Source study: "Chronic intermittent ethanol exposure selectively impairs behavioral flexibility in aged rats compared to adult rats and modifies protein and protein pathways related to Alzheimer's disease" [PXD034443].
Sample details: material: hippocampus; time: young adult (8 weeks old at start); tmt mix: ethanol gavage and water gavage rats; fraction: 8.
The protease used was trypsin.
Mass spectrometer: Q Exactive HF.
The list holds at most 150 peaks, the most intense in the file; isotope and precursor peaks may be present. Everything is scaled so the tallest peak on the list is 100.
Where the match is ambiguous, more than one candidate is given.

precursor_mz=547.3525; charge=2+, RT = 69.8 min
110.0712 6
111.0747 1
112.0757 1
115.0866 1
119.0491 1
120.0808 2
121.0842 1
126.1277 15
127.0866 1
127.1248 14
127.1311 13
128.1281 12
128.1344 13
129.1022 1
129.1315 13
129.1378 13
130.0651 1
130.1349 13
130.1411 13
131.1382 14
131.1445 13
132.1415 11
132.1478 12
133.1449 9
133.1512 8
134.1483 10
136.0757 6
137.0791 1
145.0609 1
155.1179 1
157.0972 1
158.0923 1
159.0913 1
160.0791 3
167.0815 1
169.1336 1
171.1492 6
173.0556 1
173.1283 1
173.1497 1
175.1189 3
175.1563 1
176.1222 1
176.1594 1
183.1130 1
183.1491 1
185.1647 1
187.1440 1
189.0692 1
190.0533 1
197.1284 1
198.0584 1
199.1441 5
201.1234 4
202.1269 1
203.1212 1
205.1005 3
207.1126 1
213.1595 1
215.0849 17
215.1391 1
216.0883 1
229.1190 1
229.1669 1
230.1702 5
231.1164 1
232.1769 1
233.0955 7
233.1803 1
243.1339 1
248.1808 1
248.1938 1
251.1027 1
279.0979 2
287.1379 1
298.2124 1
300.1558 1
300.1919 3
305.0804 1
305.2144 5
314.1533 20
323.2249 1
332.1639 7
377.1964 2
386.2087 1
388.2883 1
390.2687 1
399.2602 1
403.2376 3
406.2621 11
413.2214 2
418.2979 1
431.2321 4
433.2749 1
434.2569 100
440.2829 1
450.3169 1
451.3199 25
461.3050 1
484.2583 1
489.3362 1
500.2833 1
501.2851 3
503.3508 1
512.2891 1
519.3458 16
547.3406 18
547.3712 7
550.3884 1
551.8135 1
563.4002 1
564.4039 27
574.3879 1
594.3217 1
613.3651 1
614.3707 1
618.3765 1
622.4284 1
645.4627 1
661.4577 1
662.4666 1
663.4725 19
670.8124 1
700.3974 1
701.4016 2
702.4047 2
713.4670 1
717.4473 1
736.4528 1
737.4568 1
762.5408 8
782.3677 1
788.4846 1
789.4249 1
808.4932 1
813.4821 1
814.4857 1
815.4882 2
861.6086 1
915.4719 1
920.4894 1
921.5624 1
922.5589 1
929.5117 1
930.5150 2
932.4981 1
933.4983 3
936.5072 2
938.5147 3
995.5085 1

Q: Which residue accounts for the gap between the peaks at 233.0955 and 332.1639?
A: The observed gap, 99.0684, agrees with the residue mass of valine (V), 99.0684.

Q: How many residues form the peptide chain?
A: It contains 7 residues.

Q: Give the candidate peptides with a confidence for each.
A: MTVVVLK(+304.21)
Posterior probability: 99%

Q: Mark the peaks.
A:
126.1277 tag reporter
127.1248 tag reporter
127.1311 tag reporter
128.1281 tag reporter
128.1344 tag reporter
129.1315 tag reporter
129.1378 tag reporter
130.1349 tag reporter
130.1411 tag reporter
131.1382 tag reporter
131.1445 tag reporter
132.1415 tag reporter
132.1478 tag reporter
133.1449 tag reporter
133.1512 tag reporter
134.1483 tag reporter
205.1005 a2
215.0849 b2-H2O
216.0883 b2-H2O isotope
233.0955 b2
298.2124 VVV internal
300.1919 TVV internal
305.2144 intact tag
314.1533 b3-H2O
332.1639 b3
399.2602 TVVV internal
403.2376 a4
413.2214 b4-H2O
431.2321 b4
451.3199 y1
512.2891 b5-H2O
564.4039 y2
645.4627 y3-H2O
663.4725 y3
762.5408 y4
861.6086 y5

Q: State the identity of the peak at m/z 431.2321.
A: The peak at m/z 431.2321 comes from b4, that is, the first 4 residues (MTVV), charge 1+.